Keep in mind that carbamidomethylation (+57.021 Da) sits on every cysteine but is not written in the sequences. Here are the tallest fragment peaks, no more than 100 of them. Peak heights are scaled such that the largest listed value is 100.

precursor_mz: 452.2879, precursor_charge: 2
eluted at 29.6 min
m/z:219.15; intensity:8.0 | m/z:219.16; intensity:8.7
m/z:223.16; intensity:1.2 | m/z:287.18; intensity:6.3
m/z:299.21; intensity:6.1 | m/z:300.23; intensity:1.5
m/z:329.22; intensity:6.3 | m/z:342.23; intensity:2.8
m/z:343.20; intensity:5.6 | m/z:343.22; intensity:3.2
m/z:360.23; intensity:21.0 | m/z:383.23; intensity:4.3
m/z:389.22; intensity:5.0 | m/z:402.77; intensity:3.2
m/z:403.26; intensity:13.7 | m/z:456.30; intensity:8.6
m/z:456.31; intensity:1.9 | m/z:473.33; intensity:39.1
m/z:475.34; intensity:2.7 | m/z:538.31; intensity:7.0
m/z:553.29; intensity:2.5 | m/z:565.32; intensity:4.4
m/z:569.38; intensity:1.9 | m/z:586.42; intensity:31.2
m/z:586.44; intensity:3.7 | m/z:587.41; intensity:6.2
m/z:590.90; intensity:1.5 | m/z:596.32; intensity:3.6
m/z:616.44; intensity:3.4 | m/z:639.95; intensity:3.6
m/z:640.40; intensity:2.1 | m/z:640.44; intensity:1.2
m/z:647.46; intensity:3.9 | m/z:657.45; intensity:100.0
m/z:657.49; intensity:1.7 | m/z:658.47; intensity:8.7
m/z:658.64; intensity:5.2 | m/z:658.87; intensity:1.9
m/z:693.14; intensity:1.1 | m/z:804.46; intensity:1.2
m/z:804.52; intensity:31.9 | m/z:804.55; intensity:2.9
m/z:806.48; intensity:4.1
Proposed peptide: VFALIGKR (fairly confident)
Modifications: none
Formula: C43H74N12O9
Cleavages seen: 5 of 7
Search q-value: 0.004
Precursor neutral mass: 902.561 Da
Order not shown by the fragments: G6-R8
Matched peaks: 657.45 y6 | 473.33 y4 | 804.52 y7 | 586.42 y5 | 360.23 y3 | 456.30 y4-17 | 219.15 a2 | 329.22 y6^2 | 299.21 internal IGK | 402.77 y7^2 | 342.23 y3-18 | 569.38 y5-17

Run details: The sample under study is from Arabidopsis thaliana. Experimental condition: material: seedlings; time: 10 days; extract: anti-GFP immunoprecipitation. Enzymatic digestion was performed using trypsin. MS2 spectra: CID, acquired on timsTOF Pro.